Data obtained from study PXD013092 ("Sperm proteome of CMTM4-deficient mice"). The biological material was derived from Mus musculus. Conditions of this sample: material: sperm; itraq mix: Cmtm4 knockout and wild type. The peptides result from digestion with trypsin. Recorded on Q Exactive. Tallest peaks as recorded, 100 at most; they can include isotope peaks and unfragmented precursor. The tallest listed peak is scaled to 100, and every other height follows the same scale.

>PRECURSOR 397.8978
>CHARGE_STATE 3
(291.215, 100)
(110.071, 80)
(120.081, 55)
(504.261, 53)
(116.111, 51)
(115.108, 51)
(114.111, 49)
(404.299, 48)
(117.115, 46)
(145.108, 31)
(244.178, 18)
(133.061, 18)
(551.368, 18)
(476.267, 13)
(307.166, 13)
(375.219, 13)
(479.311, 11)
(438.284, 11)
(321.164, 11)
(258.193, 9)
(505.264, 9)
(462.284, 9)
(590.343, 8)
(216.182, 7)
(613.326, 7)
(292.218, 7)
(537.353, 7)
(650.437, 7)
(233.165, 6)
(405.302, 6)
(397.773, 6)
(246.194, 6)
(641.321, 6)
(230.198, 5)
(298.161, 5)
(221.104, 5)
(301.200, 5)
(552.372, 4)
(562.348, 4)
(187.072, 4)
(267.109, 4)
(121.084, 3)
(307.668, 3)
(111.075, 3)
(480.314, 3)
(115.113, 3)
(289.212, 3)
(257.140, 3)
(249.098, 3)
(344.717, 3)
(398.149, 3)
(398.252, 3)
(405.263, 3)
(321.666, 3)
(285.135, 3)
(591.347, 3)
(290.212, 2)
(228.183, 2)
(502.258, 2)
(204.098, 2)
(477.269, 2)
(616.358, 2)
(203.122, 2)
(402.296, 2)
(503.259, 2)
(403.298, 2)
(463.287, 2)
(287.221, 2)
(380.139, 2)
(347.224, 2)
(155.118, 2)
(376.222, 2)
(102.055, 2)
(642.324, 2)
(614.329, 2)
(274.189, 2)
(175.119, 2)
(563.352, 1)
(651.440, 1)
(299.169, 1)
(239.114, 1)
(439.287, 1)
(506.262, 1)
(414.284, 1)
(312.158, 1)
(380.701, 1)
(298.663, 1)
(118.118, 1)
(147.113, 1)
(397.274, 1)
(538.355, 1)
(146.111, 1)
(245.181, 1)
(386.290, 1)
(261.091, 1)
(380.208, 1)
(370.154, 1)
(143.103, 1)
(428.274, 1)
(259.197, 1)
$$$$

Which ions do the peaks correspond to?
291.215	y(1)
404.299	y(2)
551.368	y(3)
344.717	y(4)++
244.178	b(1)
375.219	b(2)
504.261	b(3)
641.321	b(4)
321.164	b(4)++
274.189	y(1)-NH3
386.290	y(2)-H2O
312.158	b(4)-H2O++
216.182	a(1)
347.224	a(2)
476.267	a(3)
613.326	a(4)
239.114	int. EH-CO
249.098	int. EH-H2O
257.140	int. HF-CO
261.091	int. ME
267.109	int. EH
285.135	int. HF
380.139	int. MEH-H2O
398.149	int. MEH
102.055	E immonium
110.071	H immonium
120.081	F immonium
145.108	intact tag
114.111	tag reporter
115.108	tag reporter
115.113	tag reporter
116.111	tag reporter
117.115	tag reporter
111.075	H immonium isotope
118.118	tag reporter isotope
121.084	F immonium isotope
146.111	intact tag isotope
245.181	b(1) isotope
292.218	y(1) isotope
321.666	b(4)++ isotope
376.222	b(2) isotope
405.302	y(2) isotope
477.269	a(3) isotope
505.264	b(3) isotope
552.372	y(3) isotope
614.329	a(4) isotope
642.324	b(4) isotope

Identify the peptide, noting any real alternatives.
(+144.10)-VMEHFIK(+144.10) (very strong)

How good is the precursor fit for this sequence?
m/z (calc) = 397.8981; error = -0.8 ppm.

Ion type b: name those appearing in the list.
b1, b2, b3 and b4.

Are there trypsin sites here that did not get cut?
Zero.

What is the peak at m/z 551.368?
At m/z 551.368 the ion is y(3), which denotes the last 3 residues (FIK), charge 1+.